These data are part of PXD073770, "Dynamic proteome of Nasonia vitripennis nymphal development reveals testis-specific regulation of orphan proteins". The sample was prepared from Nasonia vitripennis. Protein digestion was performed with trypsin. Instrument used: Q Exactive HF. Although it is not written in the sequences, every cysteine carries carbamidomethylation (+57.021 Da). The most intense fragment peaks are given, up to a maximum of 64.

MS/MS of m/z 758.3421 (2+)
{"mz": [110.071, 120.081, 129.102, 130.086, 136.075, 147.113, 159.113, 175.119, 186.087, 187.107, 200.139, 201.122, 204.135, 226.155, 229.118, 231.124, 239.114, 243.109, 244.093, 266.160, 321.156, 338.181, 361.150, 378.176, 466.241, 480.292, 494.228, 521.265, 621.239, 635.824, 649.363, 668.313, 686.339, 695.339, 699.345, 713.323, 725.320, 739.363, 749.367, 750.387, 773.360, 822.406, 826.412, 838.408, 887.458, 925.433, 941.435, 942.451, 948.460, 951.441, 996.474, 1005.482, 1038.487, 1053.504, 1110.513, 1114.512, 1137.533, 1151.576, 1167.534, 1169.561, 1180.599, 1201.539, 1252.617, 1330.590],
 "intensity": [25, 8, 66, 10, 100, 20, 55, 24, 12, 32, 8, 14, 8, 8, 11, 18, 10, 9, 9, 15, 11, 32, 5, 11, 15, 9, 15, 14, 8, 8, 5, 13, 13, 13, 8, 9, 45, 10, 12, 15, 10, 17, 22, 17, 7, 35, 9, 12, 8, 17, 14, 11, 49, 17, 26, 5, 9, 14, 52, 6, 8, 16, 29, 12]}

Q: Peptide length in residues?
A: A total of 17 residues.

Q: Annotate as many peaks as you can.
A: 175.119 y1+ +R; 466.241 y4+ +GSF; 725.320 y7+ +GSD; 838.408 y8+ +L; 925.433 y9+ +S; 996.474 y10+ +A; 1053.504 y11+ +G; 1110.513 y12+ +G; 1167.534 y13+ +G; 1330.590 y14+ +Y; 186.087 b3+ +GGA; 773.360 b10-H2O+; 243.109 internal GGGA; 120.081 immonium F; 136.075 immonium Y

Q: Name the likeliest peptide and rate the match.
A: {"GGAYGGGASLGSDGSFR": 0.99}
Probable co-eluting peptide: SVESYENTIM[Oxidation]EAK, 2+, precursor 758.85. Ions: 147.113 y1+; 187.107 b2+; 494.228 y4+; 822.406 y7+; 951.441 y8+; 1114.512 y9+; 1201.539 y10+